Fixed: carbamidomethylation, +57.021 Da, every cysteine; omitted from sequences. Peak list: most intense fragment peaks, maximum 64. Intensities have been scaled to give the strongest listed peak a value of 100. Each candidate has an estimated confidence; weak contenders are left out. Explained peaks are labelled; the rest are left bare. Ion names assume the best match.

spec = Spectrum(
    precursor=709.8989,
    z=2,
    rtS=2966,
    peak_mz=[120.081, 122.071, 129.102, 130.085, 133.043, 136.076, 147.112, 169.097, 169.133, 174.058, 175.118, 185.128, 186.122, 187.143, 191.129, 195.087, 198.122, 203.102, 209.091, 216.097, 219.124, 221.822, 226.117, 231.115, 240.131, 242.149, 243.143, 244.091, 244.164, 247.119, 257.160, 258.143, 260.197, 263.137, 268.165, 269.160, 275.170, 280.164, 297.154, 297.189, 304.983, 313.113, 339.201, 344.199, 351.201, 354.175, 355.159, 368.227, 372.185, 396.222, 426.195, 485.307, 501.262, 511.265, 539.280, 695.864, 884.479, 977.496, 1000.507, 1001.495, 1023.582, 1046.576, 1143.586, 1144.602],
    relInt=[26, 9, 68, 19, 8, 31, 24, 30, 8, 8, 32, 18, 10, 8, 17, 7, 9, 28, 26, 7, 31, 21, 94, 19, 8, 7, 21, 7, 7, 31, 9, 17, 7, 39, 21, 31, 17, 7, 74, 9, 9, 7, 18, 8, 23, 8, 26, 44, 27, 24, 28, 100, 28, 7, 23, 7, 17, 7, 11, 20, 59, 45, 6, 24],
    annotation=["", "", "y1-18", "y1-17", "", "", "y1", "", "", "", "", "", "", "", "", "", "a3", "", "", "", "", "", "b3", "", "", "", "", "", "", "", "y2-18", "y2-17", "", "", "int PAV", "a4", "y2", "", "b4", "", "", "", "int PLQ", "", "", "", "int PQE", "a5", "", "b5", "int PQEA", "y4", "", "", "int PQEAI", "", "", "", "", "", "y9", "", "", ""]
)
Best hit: AGPAVPQEAIPLQK
ID confidence: 90%
Runners-up: -
Mods: none | Formula: C64H107N17O19 | Calculated mass: 1417.7929 Da | Mass error: -6.8 ppm | Intensity explained: 49% | Bonds covered: 6 of 13 | Measured neutral mass: 1417.783 Da | Order not shown by the fragments: A1-P3, P6-I10, P11-L12

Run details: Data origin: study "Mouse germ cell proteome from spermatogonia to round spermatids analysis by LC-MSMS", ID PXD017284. The sample derives from Mus musculus. Conditions of this sample: material: male germ cells; fraction: fraction 2. Digestion was done with trypsin. Precursors were fragmented using HCD; instrument: Q Exactive HF.